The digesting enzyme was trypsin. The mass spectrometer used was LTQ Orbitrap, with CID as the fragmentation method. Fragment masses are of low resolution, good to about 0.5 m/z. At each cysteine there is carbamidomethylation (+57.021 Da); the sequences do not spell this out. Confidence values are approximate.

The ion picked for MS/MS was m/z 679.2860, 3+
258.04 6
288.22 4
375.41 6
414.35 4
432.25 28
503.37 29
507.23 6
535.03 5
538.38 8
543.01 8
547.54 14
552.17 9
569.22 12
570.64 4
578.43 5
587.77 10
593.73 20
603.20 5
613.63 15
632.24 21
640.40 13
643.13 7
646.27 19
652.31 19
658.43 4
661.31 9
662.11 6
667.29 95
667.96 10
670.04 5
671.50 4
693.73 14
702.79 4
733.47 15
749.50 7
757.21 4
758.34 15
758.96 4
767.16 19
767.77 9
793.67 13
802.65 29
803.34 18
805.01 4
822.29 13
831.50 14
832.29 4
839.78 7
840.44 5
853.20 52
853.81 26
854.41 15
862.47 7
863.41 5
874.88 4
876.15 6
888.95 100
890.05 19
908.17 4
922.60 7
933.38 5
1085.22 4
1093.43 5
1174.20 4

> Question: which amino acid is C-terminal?
The residue is arginine (R).

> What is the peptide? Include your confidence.
EHPS(ph)PESVCAETEAGSIR [probable]; alternatively EHPSPES(ph)VCAETEAGSIR [unlikely]

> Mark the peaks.
288.22 -> y2; 375.41 -> y3; 414.35 -> y4-H2O; 432.25 -> y4; 503.37 -> y5; 547.54 -> y10++; 552.17 -> b9++; 587.77 -> b10++ or y11-H2O++; 603.20 -> b11-H3PO4++; 632.24 -> y6; 640.40 -> y12++; 652.31 -> b11++; 693.73 -> b12-H2O++; 702.79 -> b12++; 733.47 -> y7; 757.21 -> b6; 758.34 -> b13-H2O++; 767.16 -> b13++; 802.65 -> b14++; 822.29 -> b15-H2O++; 831.50 -> b15++; 862.47 -> y8; 863.41 -> y8 M+1; 874.88 -> b16++; 933.38 -> y9; 1093.43 -> y10